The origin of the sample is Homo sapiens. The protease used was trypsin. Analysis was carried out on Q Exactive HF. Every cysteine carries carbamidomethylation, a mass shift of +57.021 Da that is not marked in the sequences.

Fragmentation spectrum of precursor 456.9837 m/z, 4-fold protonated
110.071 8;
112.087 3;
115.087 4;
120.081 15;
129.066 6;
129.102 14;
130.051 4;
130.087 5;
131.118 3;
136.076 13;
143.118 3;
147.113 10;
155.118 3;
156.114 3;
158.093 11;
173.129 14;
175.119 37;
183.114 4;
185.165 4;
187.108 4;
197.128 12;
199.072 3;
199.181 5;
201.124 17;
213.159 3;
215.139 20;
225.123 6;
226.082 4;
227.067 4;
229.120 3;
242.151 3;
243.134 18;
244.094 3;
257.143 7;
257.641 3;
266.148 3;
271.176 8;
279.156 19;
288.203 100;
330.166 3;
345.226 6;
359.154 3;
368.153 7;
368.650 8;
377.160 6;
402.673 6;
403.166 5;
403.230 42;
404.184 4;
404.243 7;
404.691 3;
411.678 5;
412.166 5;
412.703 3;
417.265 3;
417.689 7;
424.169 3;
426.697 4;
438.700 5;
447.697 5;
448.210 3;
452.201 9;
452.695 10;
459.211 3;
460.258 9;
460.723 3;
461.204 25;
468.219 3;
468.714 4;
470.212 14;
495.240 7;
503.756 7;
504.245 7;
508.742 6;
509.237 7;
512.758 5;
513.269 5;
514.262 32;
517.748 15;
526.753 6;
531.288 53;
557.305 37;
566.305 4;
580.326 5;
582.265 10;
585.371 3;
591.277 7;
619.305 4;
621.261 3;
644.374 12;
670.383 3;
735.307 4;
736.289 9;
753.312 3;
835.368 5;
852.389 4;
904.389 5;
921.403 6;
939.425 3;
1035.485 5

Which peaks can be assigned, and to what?
175.119 y1
288.203 y2
403.230 y3
531.288 y4
266.148 y4^2
644.374 y5
244.094 b2
753.312 b6
377.160 b6^2
852.389 b7
426.697 b7^2
939.425 b8
470.212 b8^2
526.753 b9^2
591.277 b10^2
158.093 y1-NH3
271.176 y2-NH3
513.269 y4-H2O
514.262 y4-NH3
257.143 y4-H2O^2
226.082 b2-H2O
227.067 b2-NH3
621.261 b5-NH3
735.307 b6-H2O
736.289 b6-NH3
368.153 b6-H2O^2
368.650 b6-NH3^2
835.368 b7-NH3
417.689 b7-H2O^2
921.403 b8-H2O
461.204 b8-H2O^2
1035.485 b9-NH3
517.748 b9-H2O^2
582.265 b10-H2O^2
173.129 SL-CO internal
183.114 SL-H2O internal
187.108 VS internal
201.124 SL internal
215.139 LE-CO internal
225.123 LE-H2O internal
229.120 DL internal
242.151 IQ internal
243.134 LE internal
330.166 SLE internal
110.071 imm. H
112.087 imm. R-NH3

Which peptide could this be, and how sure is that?
QDKEHDVSLEIQDLR 99%

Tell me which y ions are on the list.
y1, y2, y3, y4 and y5.